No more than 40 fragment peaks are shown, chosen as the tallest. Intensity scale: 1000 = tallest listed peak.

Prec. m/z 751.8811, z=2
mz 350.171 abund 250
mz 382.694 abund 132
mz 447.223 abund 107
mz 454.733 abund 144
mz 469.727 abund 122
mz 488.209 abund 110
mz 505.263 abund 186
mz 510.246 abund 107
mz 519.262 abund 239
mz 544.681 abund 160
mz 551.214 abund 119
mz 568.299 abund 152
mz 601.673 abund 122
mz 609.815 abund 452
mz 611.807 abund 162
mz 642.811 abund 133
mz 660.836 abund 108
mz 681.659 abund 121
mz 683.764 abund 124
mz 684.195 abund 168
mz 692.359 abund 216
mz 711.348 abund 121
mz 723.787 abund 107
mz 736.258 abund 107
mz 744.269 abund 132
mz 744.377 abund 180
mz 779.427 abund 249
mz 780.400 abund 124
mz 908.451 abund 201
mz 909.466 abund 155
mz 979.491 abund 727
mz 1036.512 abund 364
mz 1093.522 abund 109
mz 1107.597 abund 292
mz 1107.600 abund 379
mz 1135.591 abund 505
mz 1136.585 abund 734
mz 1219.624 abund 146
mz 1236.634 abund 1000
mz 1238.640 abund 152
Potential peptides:
* VFRVYNEAGVTFT | 0.99
Chemical formula: C70H103N17O20; Calculated monoisotopic mass: 1501.7565 Da; Mass error: -5.9 ppm; Intensity explained: 54%; Bond coverage: 7 of 12; Neutral mass: 1501.748 Da
Matched peaks: b11 1236.634, b8 979.491, b10 1135.591, b11-H2O++ 609.815, b9 1036.512, a10 1107.597, y3-H2O 350.171, b6 779.427, b12++ 692.359, b7 908.451, b10++ 568.299, y11-H2O 1238.640, b11-NH3 1219.624, b7++ 454.733, b9-NH3++ 510.246

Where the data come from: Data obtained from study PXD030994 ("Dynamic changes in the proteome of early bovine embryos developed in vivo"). The sample derives from Bos taurus. Experimental condition: strain: Holstein (donor dams); material: pooled embryos; setting: developed in vivo; time: blastocyst. Peptides were produced with trypsin as the protease. Instrument used: timsTOF Pro.